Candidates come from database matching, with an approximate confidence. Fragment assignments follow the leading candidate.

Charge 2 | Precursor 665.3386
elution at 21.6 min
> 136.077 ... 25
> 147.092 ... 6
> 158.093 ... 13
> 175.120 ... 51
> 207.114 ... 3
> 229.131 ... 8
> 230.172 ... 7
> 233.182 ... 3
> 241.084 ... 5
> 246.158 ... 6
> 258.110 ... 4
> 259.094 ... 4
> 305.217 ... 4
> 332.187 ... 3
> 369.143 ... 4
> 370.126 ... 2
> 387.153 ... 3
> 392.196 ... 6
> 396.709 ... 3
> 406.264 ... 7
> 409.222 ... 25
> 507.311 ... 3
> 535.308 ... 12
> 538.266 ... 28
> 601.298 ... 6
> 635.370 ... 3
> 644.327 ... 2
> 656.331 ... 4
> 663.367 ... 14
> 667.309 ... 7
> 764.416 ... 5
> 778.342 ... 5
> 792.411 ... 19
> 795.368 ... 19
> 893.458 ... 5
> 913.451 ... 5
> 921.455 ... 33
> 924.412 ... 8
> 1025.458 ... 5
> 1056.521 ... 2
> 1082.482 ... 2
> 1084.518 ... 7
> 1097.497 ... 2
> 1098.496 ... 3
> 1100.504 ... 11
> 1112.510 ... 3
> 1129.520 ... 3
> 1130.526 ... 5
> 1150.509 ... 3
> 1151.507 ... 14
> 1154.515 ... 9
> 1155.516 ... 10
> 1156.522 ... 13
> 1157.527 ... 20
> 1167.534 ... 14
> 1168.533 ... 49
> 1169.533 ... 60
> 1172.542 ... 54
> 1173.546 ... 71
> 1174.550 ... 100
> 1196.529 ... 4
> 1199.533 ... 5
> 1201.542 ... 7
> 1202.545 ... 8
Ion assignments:
mz,ion
175.120,y1
246.158,y2
409.222,y3
538.266,y4
667.309,y5
795.368,y6
924.412,y7
406.264,b1
535.308,b2
663.367,b3
792.411,b4
921.455,b5
1084.518,b6
158.093,y1-NH3
229.131,y2-NH3
392.196,y3-NH3
778.342,y6-NH3
507.311,a2
635.370,a3
764.416,a4
893.458,a5
1056.521,a6
656.331,prec-H2O(2+)
369.143,int EQE-H2O
387.153,int EQE
136.077,imm. Y
305.217,cleaved tag
Best candidate: [TMTpro]-TEQEEYAR - 99%
Mods: a TMTpro tag on the N-terminus; Elemental formula: C50[13C]7H89N13[15N]2O21; Theoretical neutral mass: 1328.6533 Da; Cleavages seen: 7 of 7; Protein match: Threonine--tRNA ligase, mitochondrial (Tars2, Q3UQ84); Residues whose order the peaks leave open: none

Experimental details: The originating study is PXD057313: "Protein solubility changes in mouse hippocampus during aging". The analysed material came from Mus musculus. Conditions of this sample: run type: fraction series; material: hippocampus; fraction: 7. Proteolytic enzyme: trypsin. Fragment spectra were generated by HCD and measured on Orbitrap Exploris 480.